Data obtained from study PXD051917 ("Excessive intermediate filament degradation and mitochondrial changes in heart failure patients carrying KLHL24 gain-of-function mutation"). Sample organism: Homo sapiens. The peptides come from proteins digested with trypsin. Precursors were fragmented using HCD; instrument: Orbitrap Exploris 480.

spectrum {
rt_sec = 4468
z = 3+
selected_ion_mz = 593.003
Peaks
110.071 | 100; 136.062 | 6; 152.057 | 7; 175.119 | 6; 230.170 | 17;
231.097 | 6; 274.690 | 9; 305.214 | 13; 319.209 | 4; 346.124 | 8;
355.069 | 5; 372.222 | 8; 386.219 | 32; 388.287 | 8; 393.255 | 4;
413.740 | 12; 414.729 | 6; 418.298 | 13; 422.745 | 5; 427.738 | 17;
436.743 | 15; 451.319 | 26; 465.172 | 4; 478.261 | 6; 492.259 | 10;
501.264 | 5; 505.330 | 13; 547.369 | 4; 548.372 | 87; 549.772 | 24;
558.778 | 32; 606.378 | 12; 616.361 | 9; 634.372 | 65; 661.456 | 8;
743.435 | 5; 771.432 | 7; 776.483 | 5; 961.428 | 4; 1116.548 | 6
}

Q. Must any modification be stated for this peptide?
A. Yes. Present: a TMTpro tag on the N-terminus and a TMTpro tag on K10.

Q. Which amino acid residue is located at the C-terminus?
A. Lysine [K].

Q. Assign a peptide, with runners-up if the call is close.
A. [+304.2071]-LSEHTEDLPK[+304.2071] 99%

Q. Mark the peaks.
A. 110.071 [Imm-H], 231.097 [internal TE], 274.690 [y2++], 305.214 [cleaved tag], 346.124 [internal TED], 386.219 [b4++], 418.298 [b1], 427.738 [b5-H2O++], 436.743 [b5++], 451.319 [y1], 492.259 [b6-H2O++], 501.264 [b6++], 505.330 [b2], 548.372 [y2], 549.772 [b7-H2O++], 558.778 [b7++], 606.378 [a3], 616.361 [b3-H2O], 634.372 [b3], 661.456 [y3], 743.435 [a4], 771.432 [b4], 776.483 [y4], 1116.548 [b7]